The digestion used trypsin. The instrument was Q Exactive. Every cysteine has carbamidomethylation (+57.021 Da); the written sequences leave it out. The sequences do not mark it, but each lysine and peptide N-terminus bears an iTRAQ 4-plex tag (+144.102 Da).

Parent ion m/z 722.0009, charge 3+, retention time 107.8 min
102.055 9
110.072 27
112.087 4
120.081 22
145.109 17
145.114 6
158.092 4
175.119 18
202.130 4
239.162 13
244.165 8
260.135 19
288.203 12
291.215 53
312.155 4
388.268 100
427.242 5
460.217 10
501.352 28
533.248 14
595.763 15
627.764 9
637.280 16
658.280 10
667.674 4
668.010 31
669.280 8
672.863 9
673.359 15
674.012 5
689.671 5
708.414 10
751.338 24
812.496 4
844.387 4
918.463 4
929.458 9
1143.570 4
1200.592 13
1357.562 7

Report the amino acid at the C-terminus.
Lysine, written K.

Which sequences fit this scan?
DAEM(+15.99)DRNFDT(+79.97)LDLPK
ID confidence: secure, 99%

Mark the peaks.
y1 291.215, y2 388.268, y3 501.352, b1 260.135, b3 460.217, b9^2 627.764, y6-98 812.496, y12-17^2 844.387, b5-64 658.280, b10-98^2 669.280, int DRNF 533.248, E immonium 102.055, R-17 immonium 112.087, F immonium 120.081, intact tag 145.109

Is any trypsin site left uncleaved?
1 in total, after R6.